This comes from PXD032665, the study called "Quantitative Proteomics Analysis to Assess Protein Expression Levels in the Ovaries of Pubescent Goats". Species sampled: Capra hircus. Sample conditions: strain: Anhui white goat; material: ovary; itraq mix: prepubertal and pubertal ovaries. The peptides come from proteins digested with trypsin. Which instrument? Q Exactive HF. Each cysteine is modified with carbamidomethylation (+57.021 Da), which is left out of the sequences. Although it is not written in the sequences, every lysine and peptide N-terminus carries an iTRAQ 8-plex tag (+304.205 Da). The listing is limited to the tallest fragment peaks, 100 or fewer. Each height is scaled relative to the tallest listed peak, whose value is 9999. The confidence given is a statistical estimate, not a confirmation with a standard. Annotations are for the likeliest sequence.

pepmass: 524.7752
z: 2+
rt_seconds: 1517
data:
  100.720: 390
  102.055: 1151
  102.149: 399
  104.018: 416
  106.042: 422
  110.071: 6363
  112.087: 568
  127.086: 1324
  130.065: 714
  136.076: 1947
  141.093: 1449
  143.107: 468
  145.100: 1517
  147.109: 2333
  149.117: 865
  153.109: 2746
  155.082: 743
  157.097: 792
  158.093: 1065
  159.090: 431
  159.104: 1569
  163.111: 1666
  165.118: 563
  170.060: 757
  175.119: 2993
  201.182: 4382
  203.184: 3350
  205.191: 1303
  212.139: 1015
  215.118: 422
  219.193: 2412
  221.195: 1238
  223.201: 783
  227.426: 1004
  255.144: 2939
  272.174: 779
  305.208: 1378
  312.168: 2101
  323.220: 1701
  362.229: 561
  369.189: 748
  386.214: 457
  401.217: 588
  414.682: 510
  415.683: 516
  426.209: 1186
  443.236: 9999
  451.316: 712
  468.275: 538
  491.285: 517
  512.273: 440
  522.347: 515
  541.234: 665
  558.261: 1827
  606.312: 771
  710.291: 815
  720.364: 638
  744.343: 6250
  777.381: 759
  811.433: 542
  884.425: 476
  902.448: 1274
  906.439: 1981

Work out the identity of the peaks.
112.087 imm R-NH3
158.093 y1-NH3
159.090 imm W
175.119 y1
255.144 y2-NH3
272.174 y2
312.168 y3-NH3
369.189 y4-NH3
386.214 y4
426.209 y5-NH3
443.236 y5
491.285 b1
541.234 y6-NH3
558.261 y6
606.312 b2
720.364 b4
777.381 b5

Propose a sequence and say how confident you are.
WDGGGPR (99%)

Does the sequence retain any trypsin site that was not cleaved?
No missed cleavages.

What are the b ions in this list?
b1, b2, b4 and b5.